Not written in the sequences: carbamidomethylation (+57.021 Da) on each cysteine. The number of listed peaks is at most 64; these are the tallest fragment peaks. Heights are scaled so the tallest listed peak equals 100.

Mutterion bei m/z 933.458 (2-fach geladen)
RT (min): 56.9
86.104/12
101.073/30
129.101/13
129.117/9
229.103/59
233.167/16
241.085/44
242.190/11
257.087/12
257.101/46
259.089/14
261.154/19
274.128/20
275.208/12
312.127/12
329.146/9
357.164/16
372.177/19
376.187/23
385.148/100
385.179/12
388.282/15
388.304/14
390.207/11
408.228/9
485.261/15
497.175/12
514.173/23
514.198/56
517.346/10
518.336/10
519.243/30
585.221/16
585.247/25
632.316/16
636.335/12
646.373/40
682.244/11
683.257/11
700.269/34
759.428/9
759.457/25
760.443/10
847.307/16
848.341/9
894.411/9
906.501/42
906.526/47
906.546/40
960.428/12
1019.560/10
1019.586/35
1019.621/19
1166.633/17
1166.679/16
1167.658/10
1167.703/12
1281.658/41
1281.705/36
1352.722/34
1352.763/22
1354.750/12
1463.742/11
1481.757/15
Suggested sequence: CLQ[Ammonia-loss]EADFIFIEELKK
Assignment confidence: 70%
Interpreted peaks:
385.15	b3
514.20	b4
906.53	y7
646.37	y5
1281.71	y10
700.27	b6
519.24	FIEE internal
759.46	y6
376.19	DFI internal
1352.76	y11
1019.62	y8
372.18	IEE internal
1166.68	y9
357.16	a3
485.26	IEEL internal
129.10	y1-H2O
960.43	b8
275.21	y2
497.18	b4-NH3
682.24	b6-H2O
408.23	FIF internal

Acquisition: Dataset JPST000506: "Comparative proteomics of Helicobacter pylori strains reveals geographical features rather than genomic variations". Recorded for this sample: organism: Helicobacter pylori. Cleaved with trypsin.